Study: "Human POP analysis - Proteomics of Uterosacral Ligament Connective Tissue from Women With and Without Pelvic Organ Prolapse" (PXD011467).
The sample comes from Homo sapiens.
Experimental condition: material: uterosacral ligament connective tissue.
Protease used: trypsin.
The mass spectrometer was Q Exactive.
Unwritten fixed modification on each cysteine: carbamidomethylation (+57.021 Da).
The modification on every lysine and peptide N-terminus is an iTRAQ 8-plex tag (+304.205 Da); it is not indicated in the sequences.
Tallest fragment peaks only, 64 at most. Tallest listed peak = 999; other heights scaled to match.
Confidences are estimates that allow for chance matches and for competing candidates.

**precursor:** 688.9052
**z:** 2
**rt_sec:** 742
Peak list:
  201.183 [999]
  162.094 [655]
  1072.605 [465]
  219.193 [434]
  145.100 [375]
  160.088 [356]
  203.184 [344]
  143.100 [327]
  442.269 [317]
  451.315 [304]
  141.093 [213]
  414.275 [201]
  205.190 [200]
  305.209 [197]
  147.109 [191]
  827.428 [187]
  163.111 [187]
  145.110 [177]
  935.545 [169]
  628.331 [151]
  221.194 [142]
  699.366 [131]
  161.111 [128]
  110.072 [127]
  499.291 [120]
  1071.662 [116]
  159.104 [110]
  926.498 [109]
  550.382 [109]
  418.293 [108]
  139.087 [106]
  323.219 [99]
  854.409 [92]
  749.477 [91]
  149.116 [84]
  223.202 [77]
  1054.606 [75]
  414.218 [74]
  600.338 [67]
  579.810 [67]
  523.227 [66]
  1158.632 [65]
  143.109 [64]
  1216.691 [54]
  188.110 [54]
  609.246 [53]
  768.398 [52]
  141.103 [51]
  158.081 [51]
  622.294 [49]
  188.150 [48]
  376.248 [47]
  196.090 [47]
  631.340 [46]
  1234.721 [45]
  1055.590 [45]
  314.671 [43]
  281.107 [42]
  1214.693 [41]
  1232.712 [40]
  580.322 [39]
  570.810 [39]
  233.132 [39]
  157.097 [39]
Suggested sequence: HGEAQVK (0.99)
Modifications: only the fixed ones
Calculated mass: 1375.8033 Da
Cleavages seen: 6 of 6
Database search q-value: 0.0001
Neutral mass: 1375.796 Da
Order not fixed by the main ion series: none
Interpreted peaks: 451.32 [y1+] | 550.38 [y2+] | 749.48 [y4+] | 935.55 [y6+] | 442.27 [b1+] | 499.29 [b2+] | 628.33 [b3+] | 699.37 [b4+] | 827.43 [b5+] | 414.22 [b5++] | 926.50 [b6+] | 414.28 [a1+] | 600.34 [a3+] | 110.07 [imm H] | 305.21 [tag ion]